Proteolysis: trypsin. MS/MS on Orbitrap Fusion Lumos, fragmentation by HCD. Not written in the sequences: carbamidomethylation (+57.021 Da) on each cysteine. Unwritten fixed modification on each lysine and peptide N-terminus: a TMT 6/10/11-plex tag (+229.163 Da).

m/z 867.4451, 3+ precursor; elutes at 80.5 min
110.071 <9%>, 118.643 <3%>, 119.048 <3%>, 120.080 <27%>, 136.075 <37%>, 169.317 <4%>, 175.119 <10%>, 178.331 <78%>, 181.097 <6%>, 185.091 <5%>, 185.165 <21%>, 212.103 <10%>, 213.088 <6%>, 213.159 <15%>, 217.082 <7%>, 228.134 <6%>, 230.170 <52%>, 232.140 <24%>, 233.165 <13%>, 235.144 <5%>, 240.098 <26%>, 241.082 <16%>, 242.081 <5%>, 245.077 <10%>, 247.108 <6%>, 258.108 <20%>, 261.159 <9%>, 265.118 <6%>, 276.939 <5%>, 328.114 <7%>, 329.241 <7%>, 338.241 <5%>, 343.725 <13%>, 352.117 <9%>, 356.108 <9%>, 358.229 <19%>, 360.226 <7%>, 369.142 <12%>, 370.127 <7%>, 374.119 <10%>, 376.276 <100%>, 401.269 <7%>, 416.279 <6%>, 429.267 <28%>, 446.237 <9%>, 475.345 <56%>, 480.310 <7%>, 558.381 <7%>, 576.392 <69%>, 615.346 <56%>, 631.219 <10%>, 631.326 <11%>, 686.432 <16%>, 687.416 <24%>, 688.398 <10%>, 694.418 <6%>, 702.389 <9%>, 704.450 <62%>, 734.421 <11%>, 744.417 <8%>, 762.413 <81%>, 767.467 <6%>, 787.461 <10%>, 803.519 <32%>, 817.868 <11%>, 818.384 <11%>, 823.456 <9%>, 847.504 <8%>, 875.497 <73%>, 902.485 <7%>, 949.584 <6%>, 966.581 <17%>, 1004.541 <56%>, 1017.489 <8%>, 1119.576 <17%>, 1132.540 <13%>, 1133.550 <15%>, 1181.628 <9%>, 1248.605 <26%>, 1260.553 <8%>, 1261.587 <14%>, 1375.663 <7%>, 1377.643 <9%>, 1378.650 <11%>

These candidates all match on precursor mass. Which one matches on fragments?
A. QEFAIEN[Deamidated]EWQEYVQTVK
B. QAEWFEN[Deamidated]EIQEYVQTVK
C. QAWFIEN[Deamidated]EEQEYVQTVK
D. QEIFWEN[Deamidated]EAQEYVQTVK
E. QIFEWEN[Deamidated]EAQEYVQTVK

C, QAWFIEN[Deamidated]EEQEYVQTVK. Matched b and y fragment ions: 8 for A, 9 for B, 15 for C, 8 for D and 8 for E.

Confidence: very high, 99%
Peak assignments:
y1 376.276
y2 475.345
y3 576.392
y4 704.450
y5 803.519
y6 966.581
b1 358.229
b2 429.267
b3 615.346
b4 762.413
b5 875.497
b6 1004.541
b7 1119.576
b8 1248.605
b9 1377.643
y3-H2O 558.381
y4-H2O++ 343.725
a2 401.269
a4 734.421
a5 847.504
internal EN[Deamidated]-CO 217.082
internal VQ 228.134
internal FI-CO 233.165
internal EQ-H2O 240.098
internal EN[Deamidated] 245.077
internal EQ 258.108
internal FI 261.159
internal EN[Deamidated]E-H2O 356.108
internal EN[Deamidated]E 374.119
imm. F 120.080
imm. Y 136.075
tag ion 230.170
b9 iso1 1378.650